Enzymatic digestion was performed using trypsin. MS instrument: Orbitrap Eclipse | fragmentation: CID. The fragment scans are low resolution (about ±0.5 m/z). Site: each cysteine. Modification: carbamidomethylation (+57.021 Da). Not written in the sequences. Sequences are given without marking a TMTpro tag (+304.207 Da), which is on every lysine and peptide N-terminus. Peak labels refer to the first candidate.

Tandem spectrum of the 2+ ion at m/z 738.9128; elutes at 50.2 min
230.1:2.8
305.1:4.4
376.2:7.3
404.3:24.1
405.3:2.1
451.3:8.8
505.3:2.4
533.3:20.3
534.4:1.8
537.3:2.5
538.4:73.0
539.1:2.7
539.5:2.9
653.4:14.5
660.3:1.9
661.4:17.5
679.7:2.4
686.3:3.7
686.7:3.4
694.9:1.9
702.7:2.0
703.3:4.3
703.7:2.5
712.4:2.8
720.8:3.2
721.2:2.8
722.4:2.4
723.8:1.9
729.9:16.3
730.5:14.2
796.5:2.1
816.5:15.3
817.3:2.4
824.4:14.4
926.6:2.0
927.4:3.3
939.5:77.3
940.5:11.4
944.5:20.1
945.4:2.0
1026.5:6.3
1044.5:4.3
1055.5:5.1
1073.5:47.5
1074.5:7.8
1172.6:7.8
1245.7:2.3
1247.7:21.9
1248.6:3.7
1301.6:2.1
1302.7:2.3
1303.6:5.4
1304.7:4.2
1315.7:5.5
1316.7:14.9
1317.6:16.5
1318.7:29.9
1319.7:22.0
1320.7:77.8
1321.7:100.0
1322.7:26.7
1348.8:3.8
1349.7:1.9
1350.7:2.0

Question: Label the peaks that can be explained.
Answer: a1 at 376.2 | b1 at 404.3 | b1 13C at 405.3 | y1 at 451.3 | a2 at 505.3 | b2 at 533.3 | b2 13C at 534.4 | y6^2+ at 537.3 | y2 at 538.4 | y3 at 653.4 | b3 at 661.4 | precursor-H2O^2+ at 729.9 | a4 at 796.5 | y4 at 816.5 | y4 13C at 817.3 | b4 at 824.4 | y5-H2O at 926.6 | b5 at 939.5 | b5 13C at 940.5 | y5 at 944.5 | y5 13C at 945.4 | b6 at 1026.5 | y6-H2O at 1055.5 | y6 at 1073.5 | y6 13C at 1074.5

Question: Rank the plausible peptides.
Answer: VEQYDSK 0.99

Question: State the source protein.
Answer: Amine oxidase (KY5_6313, A0A291QHY4), residues 269 to 275.

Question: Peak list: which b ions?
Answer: b1, b2, b3, b4, b5 and b6.

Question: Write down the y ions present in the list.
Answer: y1, y2, y3, y4, y5 and y6.